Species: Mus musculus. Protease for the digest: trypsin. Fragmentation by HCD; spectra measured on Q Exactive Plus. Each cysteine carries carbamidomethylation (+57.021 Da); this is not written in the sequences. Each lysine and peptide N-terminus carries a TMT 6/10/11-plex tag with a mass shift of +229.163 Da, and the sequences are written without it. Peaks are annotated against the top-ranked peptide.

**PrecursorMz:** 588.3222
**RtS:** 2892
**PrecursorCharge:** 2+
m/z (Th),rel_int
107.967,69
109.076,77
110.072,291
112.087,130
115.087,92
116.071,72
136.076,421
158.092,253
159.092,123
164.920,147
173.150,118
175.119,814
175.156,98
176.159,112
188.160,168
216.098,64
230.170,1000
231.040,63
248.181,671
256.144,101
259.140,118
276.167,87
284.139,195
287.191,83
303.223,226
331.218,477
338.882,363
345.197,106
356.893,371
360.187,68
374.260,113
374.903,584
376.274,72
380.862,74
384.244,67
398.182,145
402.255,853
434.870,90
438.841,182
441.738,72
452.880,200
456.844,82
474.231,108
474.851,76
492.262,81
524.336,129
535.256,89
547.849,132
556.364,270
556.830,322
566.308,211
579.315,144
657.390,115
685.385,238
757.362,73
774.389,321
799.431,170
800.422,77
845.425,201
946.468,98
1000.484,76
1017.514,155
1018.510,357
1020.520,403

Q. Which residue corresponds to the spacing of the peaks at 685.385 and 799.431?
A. The peaks are 114.046 apart, matching asparagine (N) with residue mass 114.043.

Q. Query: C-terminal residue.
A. Arginine [R].

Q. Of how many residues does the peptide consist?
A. 8 residues.

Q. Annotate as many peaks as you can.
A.
- y1 +R, 175.12
- y2 +T, 276.17
- y6, 774.39
- y7 +A, 845.43
- b1 +T, 331.22
- b2 +A, 402.26
- b4 +PW, 685.39
- b5 +N, 799.43
- y1-NH3, 158.09
- y2-NH3, 259.14
- y3-NH3, 360.19
- y4-NH3, 474.23
- y6-NH3, 757.36
- b2-H2O, 384.24
- a1, 303.22
- a2, 374.26
- a4, 657.39
- prec-H2O²⁺, 579.32
- internal PWN, 398.18
- imm(R-NH3), 112.09
- imm(W), 159.09
- cleaved tag, 230.17

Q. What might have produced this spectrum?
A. TAPWNTTR (0.99)

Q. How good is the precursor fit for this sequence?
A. The mass error is +0.1 ppm, as the calculated m/z is 588.3222.

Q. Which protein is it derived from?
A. Transcription initiation factor TFIID subunit 1 (Taf1, Q80UV9), residues 950 to 957.

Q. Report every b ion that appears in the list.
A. b1, b2, b4 and b5.